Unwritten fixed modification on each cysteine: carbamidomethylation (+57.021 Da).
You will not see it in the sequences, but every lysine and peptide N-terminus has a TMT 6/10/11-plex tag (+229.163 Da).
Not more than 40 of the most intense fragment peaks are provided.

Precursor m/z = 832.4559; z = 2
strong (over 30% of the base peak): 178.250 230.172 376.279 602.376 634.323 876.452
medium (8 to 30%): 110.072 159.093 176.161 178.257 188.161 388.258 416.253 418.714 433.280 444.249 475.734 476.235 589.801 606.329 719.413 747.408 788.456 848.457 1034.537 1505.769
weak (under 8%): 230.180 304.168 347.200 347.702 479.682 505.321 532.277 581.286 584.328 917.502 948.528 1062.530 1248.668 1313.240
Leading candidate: WW(+31.99)LEWPEK
Estimated probability: 0.90
Mods: dioxidation on W2
Elemental formula: C76[13C]8H116N14[15N]2O19
Bond coverage: 7 of 7
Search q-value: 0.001
Protein: 3-chloro-4-hydroxyphenylacetate reductive dehalogenase (cprA, P81594)
Protein's organism: Desulfitobacterium hafniense
Measured neutral mass: 1662.897 Da
What each peak is: imm W at 159.093 | tag ion at 230.172 | y1+ at 376.279 | a1+ at 388.258 | b1+ at 416.253 | y2+ at 505.321 | y3+ at 602.376 | a2+ at 606.329 | b2+ at 634.323 | a3+ at 719.413 | b3+ at 747.408 | y4+ at 788.456 | a4+ at 848.457 | b4+ at 876.452 | y5+ at 917.502 | a5+ at 1034.537 | b5+ at 1062.530

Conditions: Source species: Desulfitobacterium hafniense DCB-2. Sample conditions: strain: DCB-2; material: cells; extract: OFF-Gel peptide fraction; fraction: 01. The protease used was trypsin. Fragmentation by HCD; spectra measured on Orbitrap Fusion Lumos.